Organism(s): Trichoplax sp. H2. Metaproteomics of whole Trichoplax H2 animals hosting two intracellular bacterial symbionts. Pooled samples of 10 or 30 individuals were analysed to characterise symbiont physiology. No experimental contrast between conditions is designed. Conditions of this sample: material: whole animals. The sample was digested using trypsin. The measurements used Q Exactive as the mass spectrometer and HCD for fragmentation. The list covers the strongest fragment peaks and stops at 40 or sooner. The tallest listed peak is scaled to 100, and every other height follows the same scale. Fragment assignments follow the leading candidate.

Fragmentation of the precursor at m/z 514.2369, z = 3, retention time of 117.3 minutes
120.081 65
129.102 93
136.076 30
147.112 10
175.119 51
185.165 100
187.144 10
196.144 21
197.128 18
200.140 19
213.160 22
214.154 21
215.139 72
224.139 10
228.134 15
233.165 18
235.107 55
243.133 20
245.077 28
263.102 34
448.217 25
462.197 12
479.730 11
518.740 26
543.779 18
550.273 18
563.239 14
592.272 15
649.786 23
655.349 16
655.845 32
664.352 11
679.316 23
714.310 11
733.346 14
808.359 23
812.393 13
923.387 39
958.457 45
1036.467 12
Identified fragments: 120.081: Imm-F; 175.119: y1; 215.139: a2; 243.133: b2; 462.197: y7++; 518.740: y8++; 550.273: y4; 592.272: y9++; 649.786: y10++; 679.316: y5; 714.310: y11++; 808.359: y6; 923.387: y7; 1036.467: y8
Putative IDs: {"IEDFIDEESC[Carbamidomethyl]KR": "secure"}
Modified residues: carbamidomethylation on C10
Molecular formula: C64H101N17O25S
Calculated mass: 1539.6875 Da
Precursor error: +0.9 ppm
Bonds covered: 9 of 11
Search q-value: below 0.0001
Protein: K Homology domain-containing protein (TRIADDRAFT_64399, B3SCJ7)
Residues: 107-118
Neutral mass: 1539.689 Da
Residues whose order the peaks leave open: S9-K11